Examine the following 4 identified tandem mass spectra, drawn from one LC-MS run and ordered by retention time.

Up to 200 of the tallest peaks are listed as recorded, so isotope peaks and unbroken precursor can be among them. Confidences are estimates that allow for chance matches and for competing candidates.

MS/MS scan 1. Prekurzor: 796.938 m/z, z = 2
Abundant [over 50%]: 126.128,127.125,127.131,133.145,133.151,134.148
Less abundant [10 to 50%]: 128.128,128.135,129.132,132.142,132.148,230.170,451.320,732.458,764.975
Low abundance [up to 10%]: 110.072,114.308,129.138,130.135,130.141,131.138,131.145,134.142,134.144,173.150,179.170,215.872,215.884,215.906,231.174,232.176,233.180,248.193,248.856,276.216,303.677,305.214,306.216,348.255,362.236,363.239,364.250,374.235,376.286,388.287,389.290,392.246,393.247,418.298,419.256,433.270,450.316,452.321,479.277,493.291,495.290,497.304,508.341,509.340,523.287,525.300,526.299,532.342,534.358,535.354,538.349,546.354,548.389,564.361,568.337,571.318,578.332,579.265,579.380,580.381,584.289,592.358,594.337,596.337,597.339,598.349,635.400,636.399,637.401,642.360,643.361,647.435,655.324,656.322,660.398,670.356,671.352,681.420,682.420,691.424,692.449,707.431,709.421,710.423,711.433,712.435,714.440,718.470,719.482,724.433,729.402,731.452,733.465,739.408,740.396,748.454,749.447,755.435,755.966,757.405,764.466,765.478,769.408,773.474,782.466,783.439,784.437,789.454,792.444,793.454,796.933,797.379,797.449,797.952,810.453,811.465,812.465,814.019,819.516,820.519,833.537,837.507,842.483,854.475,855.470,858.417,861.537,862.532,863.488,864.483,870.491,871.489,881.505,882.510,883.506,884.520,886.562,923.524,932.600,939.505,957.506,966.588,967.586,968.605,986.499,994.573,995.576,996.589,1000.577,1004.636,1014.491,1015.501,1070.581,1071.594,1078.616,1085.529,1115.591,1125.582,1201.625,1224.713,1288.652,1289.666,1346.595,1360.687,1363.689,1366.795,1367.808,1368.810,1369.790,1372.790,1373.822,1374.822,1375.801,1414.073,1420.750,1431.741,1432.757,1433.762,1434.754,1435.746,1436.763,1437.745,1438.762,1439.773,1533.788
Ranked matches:
#1 [TMTpro]-SMFIAC[Carbamidomethyl]AGK[TMTpro], 90%
From protein: DNA polymerase alpha catalytic subunit (POLA1, P09884) | Species: Homo sapiens
Peak identities:
| m/z | ion |
|---|---|
| 126.13 | reporter ion |
| 127.13 | reporter ion |
| 127.13 | reporter ion |
| 128.13 | reporter ion |
| 128.14 | reporter ion |
| 129.13 | reporter ion |
| 129.14 | reporter ion |
| 130.14 | reporter ion |
| 130.14 | reporter ion |
| 131.14 | reporter ion |
| 131.15 | reporter ion |
| 132.14 | reporter ion |
| 132.15 | reporter ion |
| 133.15 | reporter ion |
| 133.15 | reporter ion |
| 134.14 | reporter ion |
| 134.14 | reporter ion |
| 134.15 | reporter ion |
| 305.21 | whole tag |
| 306.22 | whole tag M+1 |
| 364.25 | a_1 |
| 392.25 | b_1 |
| 393.25 | b_1 M+1 |
| 451.32 | y_1 |
| 452.32 | y_1 M+1 |
| 495.29 | a_2 |
| 508.34 | y_2 |
| 509.34 | y_2 M+1 |
| 523.29 | b_2 |
| 579.38 | y_3 |
| 580.38 | y_3 M+1 |
| 642.36 | a_3 |
| 643.36 | a_3 M+1 |
| 670.36 | b_3 |
| 739.41 | y_4 |
| 783.44 | b_4 |
| 784.44 | b_4 M+1 |
| 810.45 | y_5 |
| 854.48 | b_5 |
| 923.52 | y_6 |
| 1085.53 | b_7 |
| 1201.63 | y_8 |

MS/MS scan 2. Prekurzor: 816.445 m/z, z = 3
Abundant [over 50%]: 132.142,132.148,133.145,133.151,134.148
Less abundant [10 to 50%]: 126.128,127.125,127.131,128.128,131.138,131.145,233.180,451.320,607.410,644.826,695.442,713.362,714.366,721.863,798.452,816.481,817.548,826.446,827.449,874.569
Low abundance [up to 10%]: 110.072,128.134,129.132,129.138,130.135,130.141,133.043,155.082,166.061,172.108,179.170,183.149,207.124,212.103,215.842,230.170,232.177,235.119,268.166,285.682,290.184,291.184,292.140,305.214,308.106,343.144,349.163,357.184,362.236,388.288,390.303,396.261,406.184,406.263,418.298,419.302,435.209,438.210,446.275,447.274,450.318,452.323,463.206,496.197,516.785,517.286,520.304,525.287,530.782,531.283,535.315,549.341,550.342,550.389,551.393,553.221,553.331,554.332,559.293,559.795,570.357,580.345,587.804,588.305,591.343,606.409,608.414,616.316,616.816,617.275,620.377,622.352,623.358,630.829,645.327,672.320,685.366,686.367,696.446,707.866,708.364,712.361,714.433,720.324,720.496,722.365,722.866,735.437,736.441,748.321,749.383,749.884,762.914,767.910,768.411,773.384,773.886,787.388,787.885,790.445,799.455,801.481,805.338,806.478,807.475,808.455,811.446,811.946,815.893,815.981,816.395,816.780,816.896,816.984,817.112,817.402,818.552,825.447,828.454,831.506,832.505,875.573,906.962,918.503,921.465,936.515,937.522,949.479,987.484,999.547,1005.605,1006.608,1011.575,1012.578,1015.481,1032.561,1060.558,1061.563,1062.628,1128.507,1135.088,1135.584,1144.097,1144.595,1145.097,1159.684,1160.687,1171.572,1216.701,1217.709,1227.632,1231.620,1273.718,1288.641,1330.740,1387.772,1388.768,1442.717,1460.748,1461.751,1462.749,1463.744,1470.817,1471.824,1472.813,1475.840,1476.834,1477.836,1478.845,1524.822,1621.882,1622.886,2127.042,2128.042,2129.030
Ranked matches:
#1 [TMTpro]-TFC[Carbamidomethyl]IPHGGGGPGMGPIGVK[TMTpro], 99%
From protein: Glycine dehydrogenase (decarboxylating), mitochondrial (GLDC, P23378) | Species: Homo sapiens
Peak identities:
| m/z | ion |
|---|---|
| 110.07 | Imm-H |
| 126.13 | reporter ion |
| 127.13 | reporter ion |
| 127.13 | reporter ion |
| 128.13 | reporter ion |
| 128.13 | reporter ion |
| 129.13 | reporter ion |
| 129.14 | reporter ion |
| 130.14 | reporter ion |
| 130.14 | reporter ion |
| 131.14 | reporter ion |
| 131.15 | reporter ion |
| 132.14 | reporter ion |
| 132.15 | reporter ion |
| 133.04 | Imm-C(cam) |
| 133.15 | reporter ion |
| 133.15 | reporter ion |
| 134.15 | reporter ion |
| 155.08 | internal-GP |
| 207.12 | internal-PH-CO |
| 212.10 | internal-GGP |
| 235.12 | internal-PH |
| 268.17 | internal-GPI |
| 292.14 | internal-PHG |
| 305.21 | whole tag |
| 308.11 | internal-FC[Carbamidomethyl] |
| 343.14 | internal-GPGM |
| 349.16 | internal-PHGG |
| 406.18 | internal-PHGGG |
| 406.26 | b_1 |
| 451.32 | y_1 |
| 452.32 | y_1 M+1 |
| 463.21 | internal-PHGGGG |
| 530.78 | b_6++ |
| 531.28 | b_6++ M+1 |
| 535.32 | b_2-H2O |
| 550.39 | y_2 |
| 551.39 | y_2 M+1 |
| 553.33 | b_2 |
| 554.33 | b_2 M+1 |
| 559.29 | b_7++ |
| 559.80 | b_7++ M+1 |
| 580.35 | y_9++ |
| 587.80 | b_8++ |
| 588.31 | b_8++ M+1 |
| 607.41 | y_3 |
| 608.41 | y_3 M+1 |
| 616.32 | b_9++ |
| 616.82 | b_9++ M+1 |
| 644.83 | b_10++ |
| 645.33 | b_10++ M+1 |
| 685.37 | a_3 |
| 686.37 | a_3 M+1 |
| 713.36 | b_3 |
| 714.37 | b_3 M+1 |
| 720.50 | y_4 |
| 721.86 | b_12++ |
| 722.37 | b_12++ M+1 |
| 722.87 | b_12++ M+2 |
| 762.91 | y_14++ |
| 787.39 | b_13++ |
| 787.89 | b_13++ M+1 |
| 798.45 | a_4 |
| 799.46 | a_4 M+1 |
| 811.45 | y_15++ |
| 811.95 | y_15++ M+1 |
| 826.45 | b_4 |
| 827.45 | b_4 M+1 |
| 828.45 | b_4 M+2 |
| 874.57 | y_6 |
| 875.57 | y_6 M+1 |
| 949.48 | b_17++ |
| 1005.61 | y_7 |
| 1006.61 | y_7 M+1 |
| 1032.56 | a_6 |
| 1060.56 | b_6 |
| 1061.56 | b_6 M+1 |
| 1062.63 | y_8 |
| 1159.68 | y_9 |
| 1160.69 | y_9 M+1 |
| 1216.70 | y_10 |
| 1217.71 | y_10 M+1 |
| 1231.62 | b_9 |
| 1273.72 | y_11 |
| 1288.64 | b_10 |
| 1330.74 | y_12 |
| 1387.77 | y_13 |
| 1388.77 | y_13 M+1 |
| 1442.72 | b_12 |
| 1524.82 | y_14 |
| 1621.88 | y_15 |
| 1622.89 | y_15 M+1 |

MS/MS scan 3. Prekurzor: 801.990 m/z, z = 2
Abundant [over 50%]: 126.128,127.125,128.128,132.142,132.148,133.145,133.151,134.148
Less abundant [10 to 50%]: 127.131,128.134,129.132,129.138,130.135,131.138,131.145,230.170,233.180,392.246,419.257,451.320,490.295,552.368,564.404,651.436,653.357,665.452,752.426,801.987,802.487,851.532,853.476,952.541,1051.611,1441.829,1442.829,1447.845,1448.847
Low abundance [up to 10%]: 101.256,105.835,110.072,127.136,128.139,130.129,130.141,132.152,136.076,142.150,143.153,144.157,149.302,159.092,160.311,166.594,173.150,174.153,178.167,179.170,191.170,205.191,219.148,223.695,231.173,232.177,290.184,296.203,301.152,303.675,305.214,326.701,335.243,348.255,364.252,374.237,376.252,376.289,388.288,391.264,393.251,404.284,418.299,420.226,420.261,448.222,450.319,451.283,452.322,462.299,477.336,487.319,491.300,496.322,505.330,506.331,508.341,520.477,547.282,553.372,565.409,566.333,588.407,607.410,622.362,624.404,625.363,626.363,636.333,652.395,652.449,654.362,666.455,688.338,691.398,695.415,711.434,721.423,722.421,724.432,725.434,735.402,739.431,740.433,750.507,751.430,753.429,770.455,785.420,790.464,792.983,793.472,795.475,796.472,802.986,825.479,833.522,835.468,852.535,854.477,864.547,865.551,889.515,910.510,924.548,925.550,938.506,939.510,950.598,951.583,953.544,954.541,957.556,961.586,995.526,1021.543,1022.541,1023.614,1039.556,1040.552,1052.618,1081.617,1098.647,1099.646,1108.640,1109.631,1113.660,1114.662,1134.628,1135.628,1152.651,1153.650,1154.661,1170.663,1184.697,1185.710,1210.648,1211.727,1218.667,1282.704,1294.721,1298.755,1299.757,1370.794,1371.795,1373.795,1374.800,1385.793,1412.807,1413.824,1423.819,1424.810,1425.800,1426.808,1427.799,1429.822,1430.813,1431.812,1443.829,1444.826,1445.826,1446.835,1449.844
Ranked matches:
#1 [TMTpro]-SLFSNVVTK[TMTpro], 99%
From protein: Bifunctional purine biosynthesis protein ATIC (ATIC, P31939) | Species: Homo sapiens
Peak identities:
| m/z | ion |
|---|---|
| 126.13 | reporter ion |
| 127.13 | reporter ion |
| 127.13 | reporter ion |
| 127.14 | reporter ion |
| 128.13 | reporter ion |
| 128.13 | reporter ion |
| 128.14 | reporter ion |
| 129.13 | reporter ion |
| 129.14 | reporter ion |
| 130.13 | reporter ion |
| 130.14 | reporter ion |
| 130.14 | reporter ion |
| 131.14 | reporter ion |
| 131.15 | reporter ion |
| 132.14 | reporter ion |
| 132.15 | reporter ion |
| 132.15 | reporter ion |
| 133.15 | reporter ion |
| 133.15 | reporter ion |
| 134.15 | reporter ion |
| 301.15 | internal-SNV |
| 305.21 | whole tag |
| 364.25 | a_1 |
| 392.25 | b_1 |
| 393.25 | b_1 M+1 |
| 448.22 | internal-FSNV |
| 451.32 | y_1 |
| 452.32 | y_1 M+1 |
| 477.34 | a_2 |
| 487.32 | b_2-H2O |
| 505.33 | b_2 |
| 506.33 | b_2 M+1 |
| 552.37 | y_2 |
| 553.37 | y_2 M+1 |
| 624.40 | a_3 |
| 651.44 | y_3 |
| 652.40 | b_3 |
| 711.43 | a_4 |
| 721.42 | b_4-H2O |
| 722.42 | b_4-H2O M+1 |
| 739.43 | b_4 |
| 740.43 | b_4 M+1 |
| 750.51 | y_4 |
| 792.98 | parent-H2O++ |
| 793.47 | parent-NH3++ |
| 801.99 | parent++ |
| 802.49 | parent++ M+1 |
| 802.99 | parent++ M+2 |
| 825.48 | a_5 |
| 835.47 | b_5-H2O |
| 853.48 | b_5 |
| 854.48 | b_5 M+1 |
| 864.55 | y_5 |
| 865.55 | y_5 M+1 |
| 924.55 | a_6 |
| 925.55 | a_6 M+1 |
| 951.58 | y_6 |
| 952.54 | b_6 |
| 953.54 | b_6 M+1 |
| 954.54 | b_6 M+2 |
| 1023.61 | a_7 |
| 1051.61 | b_7 |
| 1052.62 | b_7 M+1 |
| 1081.62 | y_7-NH3 |
| 1098.65 | y_7 |
| 1099.65 | y_7 M+1 |
| 1152.65 | b_8 |
| 1153.65 | b_8 M+1 |
| 1154.66 | b_8 M+2 |
| 1211.73 | y_8 |

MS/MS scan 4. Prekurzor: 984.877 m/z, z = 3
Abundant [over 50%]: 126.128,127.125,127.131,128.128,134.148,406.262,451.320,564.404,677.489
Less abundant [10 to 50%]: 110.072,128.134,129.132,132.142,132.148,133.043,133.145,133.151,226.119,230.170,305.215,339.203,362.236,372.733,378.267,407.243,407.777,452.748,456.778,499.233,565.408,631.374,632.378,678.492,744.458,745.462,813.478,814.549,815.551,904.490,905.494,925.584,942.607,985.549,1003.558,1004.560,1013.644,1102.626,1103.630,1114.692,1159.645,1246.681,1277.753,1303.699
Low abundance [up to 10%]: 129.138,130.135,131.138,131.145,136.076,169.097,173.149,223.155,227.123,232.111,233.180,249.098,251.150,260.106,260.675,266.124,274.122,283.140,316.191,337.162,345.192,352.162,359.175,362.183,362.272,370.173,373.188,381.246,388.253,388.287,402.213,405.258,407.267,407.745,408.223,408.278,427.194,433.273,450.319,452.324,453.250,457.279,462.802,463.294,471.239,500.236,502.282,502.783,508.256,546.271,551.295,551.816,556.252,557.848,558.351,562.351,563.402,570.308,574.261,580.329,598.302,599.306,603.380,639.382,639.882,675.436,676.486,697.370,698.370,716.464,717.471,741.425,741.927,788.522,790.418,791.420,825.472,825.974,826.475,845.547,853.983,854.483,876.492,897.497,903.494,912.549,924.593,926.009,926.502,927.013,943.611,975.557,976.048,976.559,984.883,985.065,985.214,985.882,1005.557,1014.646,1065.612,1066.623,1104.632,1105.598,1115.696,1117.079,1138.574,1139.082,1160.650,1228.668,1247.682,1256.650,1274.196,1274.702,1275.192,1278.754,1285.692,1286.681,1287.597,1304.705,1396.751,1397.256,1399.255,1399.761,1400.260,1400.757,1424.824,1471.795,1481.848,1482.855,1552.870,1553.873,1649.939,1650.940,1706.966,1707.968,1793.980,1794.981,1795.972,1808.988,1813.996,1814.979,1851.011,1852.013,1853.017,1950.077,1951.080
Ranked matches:
#1 [TMTpro]-TPQIC[Carbamidomethyl]VVGSGPAGFYTAQHLLK[TMTpro], 99%
From protein: NADPH:adrenodoxin oxidoreductase, mitochondrial (FDXR, P22570) | Species: Homo sapiens
Peak identities:
| m/z | ion |
|---|---|
| 110.07 | Imm-H |
| 126.13 | reporter ion |
| 127.13 | reporter ion |
| 127.13 | reporter ion |
| 128.13 | reporter ion |
| 128.13 | reporter ion |
| 129.13 | reporter ion |
| 129.14 | reporter ion |
| 130.14 | reporter ion |
| 131.14 | reporter ion |
| 131.15 | reporter ion |
| 132.14 | reporter ion |
| 132.15 | reporter ion |
| 133.04 | Imm-C(cam) |
| 133.15 | reporter ion |
| 133.15 | reporter ion |
| 134.15 | reporter ion |
| 136.08 | Imm-Y |
| 169.10 | internal-PA |
| 223.16 | internal-HL-CO |
| 226.12 | internal-PQ |
| 227.12 | internal-PQ M+1 |
| 232.11 | internal-C[Carbamidomethyl]V-CO |
| 251.15 | internal-HL |
| 260.11 | internal-C[Carbamidomethyl]V |
| 266.12 | internal-QH |
| 274.12 | internal-IC[Carbamidomethyl] |
| 283.14 | internal-GPAG |
| 305.22 | whole tag |
| 337.16 | internal-AQH |
| 339.20 | internal-PQI |
| 359.18 | internal-C[Carbamidomethyl]VV |
| 373.19 | internal-IC[Carbamidomethyl]V |
| 378.27 | a_1 |
| 406.26 | b_1 |
| 407.27 | b_1 M+1 |
| 407.78 | y_4++ |
| 408.28 | y_4++ M+1 |
| 451.32 | y_1 |
| 452.32 | y_1 M+1 |
| 463.29 | y_5-NH3++ |
| 499.23 | internal-PQIC[Carbamidomethyl] |
| 500.24 | internal-PQIC[Carbamidomethyl] M+1 |
| 557.85 | y_7++ |
| 558.35 | y_7++ M+1 |
| 564.40 | y_2 |
| 565.41 | y_2 M+1 |
| 598.30 | internal-PQIC[Carbamidomethyl]V |
| 599.31 | internal-PQIC[Carbamidomethyl]V M+1 |
| 603.38 | a_3 |
| 631.37 | b_3 |
| 632.38 | b_3 M+1 |
| 639.38 | y_8++ |
| 639.88 | y_8++ M+1 |
| 677.49 | y_3 |
| 678.49 | y_3 M+1 |
| 697.37 | internal-PQIC[Carbamidomethyl]VV |
| 698.37 | internal-PQIC[Carbamidomethyl]VV M+1 |
| 716.46 | a_4 |
| 717.47 | a_4 M+1 |
| 741.43 | y_10++ |
| 741.93 | y_10++ M+1 |
| 744.46 | b_4 |
| 745.46 | b_4 M+1 |
| 814.55 | y_4 |
| 815.55 | y_4 M+1 |
| 825.47 | y_12++ |
| 825.97 | y_12++ M+1 |
| 826.48 | y_12++ M+2 |
| 853.98 | y_13++ |
| 854.48 | y_13++ M+1 |
| 876.49 | a_5 |
| 897.50 | y_14++ |
| 904.49 | b_5 |
| 905.49 | b_5 M+1 |
| 925.58 | y_5-NH3 |
| 926.01 | y_15++ |
| 926.50 | y_15++ M+1 |
| 942.61 | y_5 |
| 943.61 | y_5 M+1 |
| 975.56 | a_6 |
| 976.56 | a_6 M+1 |
| 984.88 | parent+++ |
| 985.21 | parent+++ M+1 |
| 985.55 | parent+++ M+2 |
| 985.88 | parent+++ M+3 |
| 1003.56 | b_6 |
| 1004.56 | b_6 M+1 |
| 1005.56 | b_6 M+2 |
| 1013.64 | y_6 |
| 1014.65 | y_6 M+1 |
| 1102.63 | b_7 |
| 1103.63 | b_7 M+1 |
| 1104.63 | b_7 M+2 |
| 1114.69 | y_7 |
| 1115.70 | y_7 M+1 |
| 1138.57 | b_19++ |
| 1139.08 | b_19++ M+1 |
| 1159.65 | b_8 |
| 1160.65 | b_8 M+1 |
| 1228.67 | b_9-H2O |
| 1246.68 | b_9 |
| 1247.68 | b_9 M+1 |
| 1274.20 | y_21++ |
| 1274.70 | y_21++ M+1 |
| 1277.75 | y_8 |
| 1278.75 | y_8 M+1 |
| 1285.69 | b_10-H2O |
| 1303.70 | b_10 |
| 1304.71 | b_10 M+1 |
| 1424.82 | y_9 |
| 1471.80 | b_12 |
| 1481.85 | y_10 |
| 1482.86 | y_10 M+1 |
| 1552.87 | y_11 |
| 1553.87 | y_11 M+1 |
| 1649.94 | y_12 |
| 1650.94 | y_12 M+1 |
| 1706.97 | y_13 |
| 1707.97 | y_13 M+1 |
| 1793.98 | y_14 |
| 1794.98 | y_14 M+1 |
| 1795.97 | y_14 M+2 |
| 1851.01 | y_15 |
| 1852.01 | y_15 M+1 |
| 1853.02 | y_15 M+2 |
| 1950.08 | y_16 |
| 1951.08 | y_16 M+1 |

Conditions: This one is from Homo sapiens. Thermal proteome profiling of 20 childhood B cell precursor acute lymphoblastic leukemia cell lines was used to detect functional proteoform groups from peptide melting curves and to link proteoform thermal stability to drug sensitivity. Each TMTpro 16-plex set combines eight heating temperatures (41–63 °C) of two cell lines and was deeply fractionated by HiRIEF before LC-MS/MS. Cells heated 3 min at 8 temperatures (41–63 °C), freeze-thaw lysis, soluble fraction digested with Lys-C/trypsin, TMTpro 16-plex labeled (two cell lines per set), HiRIEF fractionation (pI 3-10), nanoLC C18 on Q Exactive HF, DDA top5 HCD. Experimental condition: material: cells; health: childhood B cell precursor acute lymphoblastic leukemia; extract: soluble protein after heat treatment; fraction: 56. Protease used: trypsin. Mass spectrometer: Q Exactive HF. Fragmentation method: HCD.